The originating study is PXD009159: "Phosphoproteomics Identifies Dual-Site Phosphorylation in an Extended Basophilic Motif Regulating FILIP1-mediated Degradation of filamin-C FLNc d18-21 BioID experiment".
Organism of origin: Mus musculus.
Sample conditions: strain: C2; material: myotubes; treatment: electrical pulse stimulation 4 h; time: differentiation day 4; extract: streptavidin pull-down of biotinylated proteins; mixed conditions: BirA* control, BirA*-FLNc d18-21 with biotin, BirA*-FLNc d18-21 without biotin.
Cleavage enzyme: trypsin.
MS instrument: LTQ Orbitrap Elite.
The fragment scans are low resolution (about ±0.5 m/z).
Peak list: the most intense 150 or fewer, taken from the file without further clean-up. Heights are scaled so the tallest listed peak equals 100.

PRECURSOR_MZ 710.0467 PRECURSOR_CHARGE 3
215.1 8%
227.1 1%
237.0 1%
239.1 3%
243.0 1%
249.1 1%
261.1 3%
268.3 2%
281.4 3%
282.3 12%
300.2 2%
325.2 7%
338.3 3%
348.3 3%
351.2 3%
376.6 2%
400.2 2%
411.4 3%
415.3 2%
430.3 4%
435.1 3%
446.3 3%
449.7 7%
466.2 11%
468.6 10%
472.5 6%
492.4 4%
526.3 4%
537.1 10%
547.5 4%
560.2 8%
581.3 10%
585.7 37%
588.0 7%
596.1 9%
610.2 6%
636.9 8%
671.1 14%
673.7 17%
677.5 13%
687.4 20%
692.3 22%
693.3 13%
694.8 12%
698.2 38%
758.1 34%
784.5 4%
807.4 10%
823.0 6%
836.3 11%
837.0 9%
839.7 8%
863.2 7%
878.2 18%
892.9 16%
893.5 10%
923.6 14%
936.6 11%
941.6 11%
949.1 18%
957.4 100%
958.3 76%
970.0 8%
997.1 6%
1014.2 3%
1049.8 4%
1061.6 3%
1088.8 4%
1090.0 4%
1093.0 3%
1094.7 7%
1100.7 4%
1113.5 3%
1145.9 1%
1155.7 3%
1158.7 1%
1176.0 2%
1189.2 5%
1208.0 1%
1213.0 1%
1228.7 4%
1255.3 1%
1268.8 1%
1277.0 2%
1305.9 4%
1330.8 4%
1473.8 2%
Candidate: TLENGVLELSK[+8.0142]PLGEEEPR[+10.0083]
Assignment confidence: 0.99
Theoretical neutral mass: 2127.1178 Da | Precursor error: +0.2 ppm | Intensity explained: 27% | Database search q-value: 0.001 | Species: Mus musculus | Precursor neutral mass: 2127.118 Da
Marked peaks: 215.1 (b2+), 282.3 (y2+), 537.1 (y9++), 758.1 (y13++), 807.4 (y14++), 836.3 (y15++), 892.9 (y16++), 936.6 (y8+), 957.4 (y17++), 1014.2 (y18++)